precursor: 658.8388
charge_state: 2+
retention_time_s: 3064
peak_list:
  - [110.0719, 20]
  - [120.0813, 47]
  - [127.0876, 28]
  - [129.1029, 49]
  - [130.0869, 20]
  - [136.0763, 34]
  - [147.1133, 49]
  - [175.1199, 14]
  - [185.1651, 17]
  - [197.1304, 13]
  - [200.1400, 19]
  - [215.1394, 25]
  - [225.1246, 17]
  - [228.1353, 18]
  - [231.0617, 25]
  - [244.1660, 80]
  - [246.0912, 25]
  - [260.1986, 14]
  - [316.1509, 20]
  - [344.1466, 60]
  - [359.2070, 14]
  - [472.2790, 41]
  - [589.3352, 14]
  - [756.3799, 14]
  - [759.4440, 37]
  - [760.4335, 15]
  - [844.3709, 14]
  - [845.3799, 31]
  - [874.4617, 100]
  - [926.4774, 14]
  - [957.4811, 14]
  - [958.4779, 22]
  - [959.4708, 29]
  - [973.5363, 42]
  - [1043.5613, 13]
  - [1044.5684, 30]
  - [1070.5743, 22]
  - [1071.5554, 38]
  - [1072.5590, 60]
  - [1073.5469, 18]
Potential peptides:
1) DDLVDGLNQSIK | 99%
Chemical formula: C55H93N15O22 | Error: +0.8 ppm | Explained intensity: 37% | Bonds covered: 7 of 11 | From protein: Tetraspanin (zgc:64051, Q7T376) | Protein positions: 113-124 | Taxon: Danio rerio | Order not fixed by the main ion series: G6-L7, N8-S10
Fragment ions: y1 (147.1133), y2 (260.1986), y5 (589.3352), y7 (759.4440), y8 (874.4617), y9 (973.5363), b2 (231.0617), b3 (344.1466), y1-H2O (129.1029), y1-NH3 (130.0869), a3 (316.1509)

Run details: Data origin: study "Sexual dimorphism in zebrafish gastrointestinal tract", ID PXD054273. The material is from Danio rerio. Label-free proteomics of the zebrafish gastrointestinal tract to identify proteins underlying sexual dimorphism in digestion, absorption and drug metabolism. Conditions of this sample: material: gastrointestinal tract. The peptides come from proteins digested with trypsin. The fragmentation method was HCD, and the measurements were made on Q Exactive HF.